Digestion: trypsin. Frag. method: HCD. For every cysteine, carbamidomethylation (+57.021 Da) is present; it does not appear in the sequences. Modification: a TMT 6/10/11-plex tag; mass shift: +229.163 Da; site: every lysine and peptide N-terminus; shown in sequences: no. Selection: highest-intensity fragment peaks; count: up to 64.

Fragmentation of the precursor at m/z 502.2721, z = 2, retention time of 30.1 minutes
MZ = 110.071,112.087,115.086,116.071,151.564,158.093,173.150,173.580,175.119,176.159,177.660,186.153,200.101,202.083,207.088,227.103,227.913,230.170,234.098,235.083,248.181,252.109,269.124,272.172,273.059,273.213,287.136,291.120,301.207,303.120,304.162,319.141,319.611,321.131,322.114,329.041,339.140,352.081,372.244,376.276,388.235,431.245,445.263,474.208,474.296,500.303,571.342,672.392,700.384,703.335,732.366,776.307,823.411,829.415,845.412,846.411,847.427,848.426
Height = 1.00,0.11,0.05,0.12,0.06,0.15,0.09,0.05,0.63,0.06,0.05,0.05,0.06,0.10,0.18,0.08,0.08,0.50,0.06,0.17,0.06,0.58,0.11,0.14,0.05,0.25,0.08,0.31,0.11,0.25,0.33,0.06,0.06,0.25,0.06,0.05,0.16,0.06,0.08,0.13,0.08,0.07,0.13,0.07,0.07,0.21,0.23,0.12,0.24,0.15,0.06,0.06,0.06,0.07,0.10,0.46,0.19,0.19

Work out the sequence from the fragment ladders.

A neutral mass of 1002.530 Da follows from the precursor at m/z 502.2721 with charge 2+.

Starting from water plus a proton (19.018), the y series reads from the C-terminus:
y1 175.119: +156.101 = R
y2 304.162: +129.043 = E
y? 703.335: +399.173 = an unassigned stretch
Gap between the last y ion and the whole peptide (MH+): 300.20 = A with the terminal +229.16

b ladder from the N-terminus, baseline proton = 1.007:
b1 301.207: +300.200 = A with the terminal +229.16
b2 372.244: +71.037 = A
b3 500.303: +128.059 = Q
b4 571.342: +71.039 = A
b5 700.384: +129.042 = E
b6 829.415: +129.031 = E
From: last b ion; to: whole peptide (MH+ - H2O); difference: 156.11 = R

The matched peptide reads AAQAEER and has a calculated mass of 1002.530 Da.

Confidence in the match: 99%
Peak assignments:
  175.119 y1
  230.170 cleaved tag
  304.162 y2
  273.213 a1
  700.384 b5
  571.342 b4
  500.303 b3
  158.093 y1-NH3
  703.335 y6
  672.392 a5
  301.207 b1
  112.087 R-NH3 immonium
  287.136 y2-NH3
  372.244 b2
  829.415 b6